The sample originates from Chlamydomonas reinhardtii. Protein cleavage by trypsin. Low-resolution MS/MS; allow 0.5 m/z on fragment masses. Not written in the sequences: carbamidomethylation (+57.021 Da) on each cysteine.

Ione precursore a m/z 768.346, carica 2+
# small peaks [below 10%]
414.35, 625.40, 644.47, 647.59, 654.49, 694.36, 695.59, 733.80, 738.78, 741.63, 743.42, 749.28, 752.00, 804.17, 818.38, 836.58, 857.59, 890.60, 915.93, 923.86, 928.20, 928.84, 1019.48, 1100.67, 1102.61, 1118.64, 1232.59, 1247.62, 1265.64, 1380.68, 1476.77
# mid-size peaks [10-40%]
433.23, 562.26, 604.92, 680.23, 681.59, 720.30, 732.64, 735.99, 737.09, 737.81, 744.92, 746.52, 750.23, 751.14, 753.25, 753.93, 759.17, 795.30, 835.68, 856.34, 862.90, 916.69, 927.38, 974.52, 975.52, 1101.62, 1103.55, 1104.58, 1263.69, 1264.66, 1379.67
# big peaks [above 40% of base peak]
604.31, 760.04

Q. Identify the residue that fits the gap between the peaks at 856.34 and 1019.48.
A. Peak-to-peak difference 163.14; matches tyrosine (Y), residue mass 163.06.

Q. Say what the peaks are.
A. b3 433.23 | b4 562.26 | y6 680.23 | b6 856.34 | y8 974.52 | y8 iso1 975.52 | b7 1019.48 | y9 1103.55 | y9 iso1 1104.58 | y10 1232.59 | b10-NH3 1247.62 | b10 1264.66 | b10 iso1 1265.64 | y11 1379.67 | y11 iso1 1380.68

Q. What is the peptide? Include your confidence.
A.
1) RFEEYMYGTSPR, 0.99

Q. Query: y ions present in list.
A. y6, y8, y9, y10 and y11.